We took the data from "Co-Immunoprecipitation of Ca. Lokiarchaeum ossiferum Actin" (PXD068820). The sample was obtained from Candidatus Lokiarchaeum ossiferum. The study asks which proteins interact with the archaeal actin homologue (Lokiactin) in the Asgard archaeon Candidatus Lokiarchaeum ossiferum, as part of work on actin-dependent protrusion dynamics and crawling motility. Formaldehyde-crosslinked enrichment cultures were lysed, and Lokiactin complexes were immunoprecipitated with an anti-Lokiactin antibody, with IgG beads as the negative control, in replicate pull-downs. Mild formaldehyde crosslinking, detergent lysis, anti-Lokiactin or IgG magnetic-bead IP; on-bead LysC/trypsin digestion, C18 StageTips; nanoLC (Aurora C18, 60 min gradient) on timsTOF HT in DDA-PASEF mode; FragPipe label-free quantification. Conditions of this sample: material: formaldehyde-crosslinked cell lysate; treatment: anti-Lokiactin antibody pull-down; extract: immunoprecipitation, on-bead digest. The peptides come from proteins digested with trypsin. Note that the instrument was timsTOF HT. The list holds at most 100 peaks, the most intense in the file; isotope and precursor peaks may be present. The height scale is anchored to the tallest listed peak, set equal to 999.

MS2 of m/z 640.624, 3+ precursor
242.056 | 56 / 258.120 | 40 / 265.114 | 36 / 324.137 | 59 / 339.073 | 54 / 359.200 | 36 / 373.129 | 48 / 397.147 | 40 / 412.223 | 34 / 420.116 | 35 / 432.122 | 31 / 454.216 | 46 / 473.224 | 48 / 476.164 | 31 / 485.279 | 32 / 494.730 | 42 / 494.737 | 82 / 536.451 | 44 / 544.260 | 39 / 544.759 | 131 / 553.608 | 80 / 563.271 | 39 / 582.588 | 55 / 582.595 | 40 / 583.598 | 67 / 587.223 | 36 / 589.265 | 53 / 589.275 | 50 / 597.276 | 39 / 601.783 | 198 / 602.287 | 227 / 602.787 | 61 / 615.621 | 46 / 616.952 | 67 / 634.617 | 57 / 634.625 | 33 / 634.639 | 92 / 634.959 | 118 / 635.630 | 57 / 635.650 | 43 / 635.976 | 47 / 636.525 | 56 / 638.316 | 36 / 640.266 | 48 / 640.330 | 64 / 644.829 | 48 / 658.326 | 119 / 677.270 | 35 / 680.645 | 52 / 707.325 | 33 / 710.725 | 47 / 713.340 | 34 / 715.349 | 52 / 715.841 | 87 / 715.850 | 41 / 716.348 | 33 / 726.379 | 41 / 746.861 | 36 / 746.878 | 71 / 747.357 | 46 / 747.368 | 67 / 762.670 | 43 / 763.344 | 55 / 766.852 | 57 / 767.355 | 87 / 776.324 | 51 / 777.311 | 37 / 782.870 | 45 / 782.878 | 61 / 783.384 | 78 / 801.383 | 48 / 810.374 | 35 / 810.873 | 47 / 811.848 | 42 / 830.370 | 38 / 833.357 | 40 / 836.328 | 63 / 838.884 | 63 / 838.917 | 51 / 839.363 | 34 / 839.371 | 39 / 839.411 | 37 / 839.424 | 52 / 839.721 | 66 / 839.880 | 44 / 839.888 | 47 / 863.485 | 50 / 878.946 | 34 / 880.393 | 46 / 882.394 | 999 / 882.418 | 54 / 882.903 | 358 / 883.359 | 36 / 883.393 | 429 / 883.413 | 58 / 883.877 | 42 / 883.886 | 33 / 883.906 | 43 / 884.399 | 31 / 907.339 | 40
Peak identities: y9(2+) (494.737), b7-H2O (587.223), y11(2+) (601.783), y11(2+) isotope (602.287), y11(2+) 2nd isotope (602.787), precursor-H2O(3+) (634.625), precursor-NH3(3+) (634.959), y12(2+) (658.326), y13(2+) (715.349), y13(2+) isotope (715.850), y13(2+) 2nd isotope (716.348), y14(2+) (766.852), y14(2+) isotope (767.355), y15(2+) (810.374), y15(2+) isotope (810.873), y16-NH3(2+) (830.370), b9 (833.357), y16(2+) (838.884), y17(2+) (882.394), y17(2+) isotope (882.903)
Candidates, best first:
* GVSGSCNIDVVCPEGDGRR | 0.99
Modified residues: none
Formula: C75H126N26O29S2
Calculated monoisotopic mass: 1918.8625 Da
Taxon: Achromobacter lyticus
Measured neutral mass: 1918.850 Da